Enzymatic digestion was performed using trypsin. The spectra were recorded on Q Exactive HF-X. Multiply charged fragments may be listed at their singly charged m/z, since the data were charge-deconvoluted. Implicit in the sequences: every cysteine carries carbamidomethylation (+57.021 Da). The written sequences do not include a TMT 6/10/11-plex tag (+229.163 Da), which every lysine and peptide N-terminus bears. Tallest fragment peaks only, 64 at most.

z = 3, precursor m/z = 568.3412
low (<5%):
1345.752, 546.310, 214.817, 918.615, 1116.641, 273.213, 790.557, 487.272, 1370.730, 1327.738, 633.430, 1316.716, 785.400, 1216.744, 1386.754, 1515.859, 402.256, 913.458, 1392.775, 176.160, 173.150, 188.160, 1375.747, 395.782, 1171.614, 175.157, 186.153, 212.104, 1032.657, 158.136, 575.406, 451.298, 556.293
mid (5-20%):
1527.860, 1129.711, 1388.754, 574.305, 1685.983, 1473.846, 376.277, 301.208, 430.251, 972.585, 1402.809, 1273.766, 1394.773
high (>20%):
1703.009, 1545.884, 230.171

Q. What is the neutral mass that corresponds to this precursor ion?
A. The neutral mass is 1702.002 Da, from (m/z − 1.00728) × 3.

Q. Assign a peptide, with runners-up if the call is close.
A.
#1 AEGSPNQGKK (high)

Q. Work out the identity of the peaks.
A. 1703.009 [p], 230.171 [intact tag], 1129.711 [y6], 574.305 [b4], 376.277 [y1], 301.208 [b1], 430.251 [b2], 1402.809 [y9], 1273.766 [y8], 546.310 [a4], 918.615 [y4], 273.213 [a1], 790.557 [y3], 487.272 [b3], 1327.738 [b9], 785.400 [b6], 1216.744 [y7], 402.256 [a2], 913.458 [b7], 395.782 [y3++], 1032.657 [y5], 451.298 [y4-NH3++], 556.293 [b4-H2O]

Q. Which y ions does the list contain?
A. y1, y3, y4, y5, y6, y7, y8 and y9.

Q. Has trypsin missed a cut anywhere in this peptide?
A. missed=1; after K9.

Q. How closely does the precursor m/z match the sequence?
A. Against the calculated m/z of 568.3400, the error is +2.1 ppm.